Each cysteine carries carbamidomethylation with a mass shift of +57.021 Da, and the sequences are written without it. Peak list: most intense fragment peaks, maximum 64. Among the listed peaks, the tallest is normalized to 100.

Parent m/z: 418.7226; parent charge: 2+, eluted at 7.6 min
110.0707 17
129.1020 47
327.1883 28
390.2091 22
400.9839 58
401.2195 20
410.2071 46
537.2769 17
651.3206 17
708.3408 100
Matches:
- KGNFGSAR (very strong)
Elemental formula: C35H57N13O11
Calculated monoisotopic mass: 835.4300 Da
Precursor mass error: +0.7 ppm
Explained intensity: 54%
Cleavages seen: 4 of 7
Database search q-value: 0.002
Measured neutral mass: 835.431 Da
Order not fixed by the main ion series: G5-R8
Interpreted peaks: y4 = 390.2091, precursor-NH3++ = 410.2071, y5 = 537.2769, y6 = 651.3206, y7 = 708.3408

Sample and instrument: Recorded for this sample: material: biological traces on historical clothing; extract: SDS-PAGE single band, trypsin digest. Digestion protease: trypsin. The measurements were made on Orbitrap Astral.